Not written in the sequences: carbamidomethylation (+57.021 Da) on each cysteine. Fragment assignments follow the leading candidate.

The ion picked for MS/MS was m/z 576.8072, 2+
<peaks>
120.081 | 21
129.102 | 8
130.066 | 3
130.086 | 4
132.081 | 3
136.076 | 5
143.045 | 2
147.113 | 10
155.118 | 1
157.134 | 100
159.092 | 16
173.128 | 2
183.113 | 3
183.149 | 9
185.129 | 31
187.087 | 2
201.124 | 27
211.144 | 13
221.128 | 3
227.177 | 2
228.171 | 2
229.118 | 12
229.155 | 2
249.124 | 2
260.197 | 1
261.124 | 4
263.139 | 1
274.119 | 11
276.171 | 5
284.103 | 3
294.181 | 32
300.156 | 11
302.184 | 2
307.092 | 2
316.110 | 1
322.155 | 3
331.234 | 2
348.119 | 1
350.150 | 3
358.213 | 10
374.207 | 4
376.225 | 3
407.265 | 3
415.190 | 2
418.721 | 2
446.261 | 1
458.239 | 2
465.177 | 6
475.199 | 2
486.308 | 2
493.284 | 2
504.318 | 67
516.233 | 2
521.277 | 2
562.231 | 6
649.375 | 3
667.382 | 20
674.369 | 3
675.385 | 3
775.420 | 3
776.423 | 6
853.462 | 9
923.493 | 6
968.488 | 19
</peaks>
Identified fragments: 147.113 (y1 +K); 294.181 (y2 +F); 407.265 (y3 +I); 504.318 (y4 +P); 667.382 (y5 +Y); 853.462 (y6 +W); 968.488 (y7 +D); 185.129 (b2 +AL); 300.156 (b3 +D); 129.102 (y1-H2O); 130.086 (y1-NH3); 276.171 (y2-H2O); 486.308 (y4-H2O); 418.721 (y6-NH3(2+)); 157.134 (a2); 183.149 (int. PI-CO); 201.124 (int. LD-CO); 211.144 (int. PI); 229.118 (int. LD); 261.124 (int. YP); 322.155 (int. WY-CO); 350.150 (int. WY); 358.213 (int. PIF); 374.207 (int. YPI); 465.177 (int. DWY); 521.277 (int. YPIF); 562.231 (int. DWYP); 120.081 (imm F); 136.076 (imm Y); 159.092 (imm W)
Candidates, best first: {"ALDWYPIFK": 0.99}
PTMs: none
Formula: C59H81N11O13
Theoretical neutral mass: 1151.6015 Da
Error: -1.5 ppm
Intensity explained: 84%
Backbone bonds with an ion: 7 of 8
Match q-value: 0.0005
Protein match: Ketol-acid reductoisomerase, mitochondrial (ILV5, P06168)
Protein positions: 324-332
Organism: Saccharomyces cerevisiae
Specificity: one end was not made by the enzyme
Order taken from the database: A1-L2

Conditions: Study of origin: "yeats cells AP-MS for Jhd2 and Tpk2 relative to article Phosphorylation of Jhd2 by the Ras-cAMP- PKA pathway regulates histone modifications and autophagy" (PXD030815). Organism: Saccharomyces cerevisiae. Proteolysis was carried out with trypsin. For these measurements the instrument was Q Exactive HF and fragmentation was done by HCD.